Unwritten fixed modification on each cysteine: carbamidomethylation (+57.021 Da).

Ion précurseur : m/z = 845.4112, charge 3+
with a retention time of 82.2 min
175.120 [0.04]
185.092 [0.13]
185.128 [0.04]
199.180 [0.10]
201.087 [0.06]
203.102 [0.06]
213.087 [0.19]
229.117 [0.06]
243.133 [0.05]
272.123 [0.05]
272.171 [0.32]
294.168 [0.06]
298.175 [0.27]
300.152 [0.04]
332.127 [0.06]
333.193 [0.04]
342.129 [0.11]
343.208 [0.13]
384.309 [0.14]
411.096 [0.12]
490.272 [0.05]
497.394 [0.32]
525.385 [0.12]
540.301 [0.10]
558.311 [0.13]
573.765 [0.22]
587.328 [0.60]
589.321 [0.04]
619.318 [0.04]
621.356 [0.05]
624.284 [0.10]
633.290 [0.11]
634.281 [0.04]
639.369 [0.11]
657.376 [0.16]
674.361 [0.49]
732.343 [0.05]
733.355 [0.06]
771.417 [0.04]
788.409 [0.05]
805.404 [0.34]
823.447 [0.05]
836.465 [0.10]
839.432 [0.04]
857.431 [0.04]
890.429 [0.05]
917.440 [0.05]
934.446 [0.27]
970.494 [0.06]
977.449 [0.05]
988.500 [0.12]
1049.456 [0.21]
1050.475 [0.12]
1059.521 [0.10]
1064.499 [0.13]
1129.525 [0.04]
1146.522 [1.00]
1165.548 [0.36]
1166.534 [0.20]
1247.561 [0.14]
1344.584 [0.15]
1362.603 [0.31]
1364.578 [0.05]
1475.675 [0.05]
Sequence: TTILEVMAEAIDTPDEMSPFAPR, 99%
Chemical formula: C110H176N26O38S2
Matched intensity: 72%
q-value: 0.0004
Order not shown by the fragments: I3-E5, A8-E9
Fragment annotation: 175.120 -> y1; 185.092 -> b2-H2O; 185.128 -> int. AI; 201.087 -> int. AE; 203.102 -> b2; 213.087 -> int. PD; 229.117 -> int. EV; 243.133 -> int. LE; 272.123 -> int. AEA; 272.171 -> y2; 294.168 -> y5^2; 298.175 -> b3-H2O; 300.152 -> int. AID; 332.127 -> int. MAE; 342.129 -> int. PDE; 343.208 -> y3; 490.272 -> y4; 540.301 -> b5-H2O; 558.311 -> b5; 573.765 -> y10^2; 587.328 -> y5; 624.284 -> y11^2; 639.369 -> b6-H2O; 657.376 -> b6; 674.361 -> y6; 788.409 -> b7; 805.404 -> y7; 934.446 -> y8; 970.494 -> b9-H2O; 988.500 -> b9; 1049.456 -> y9; 1059.521 -> b10; 1146.522 -> y10; 1247.561 -> y11; 1344.584 -> y12-H2O; 1362.603 -> y12; 1475.675 -> y13

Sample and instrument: Proteins were cut into peptides with trypsin. Fragmentation by HCD; spectra measured on Q Exactive.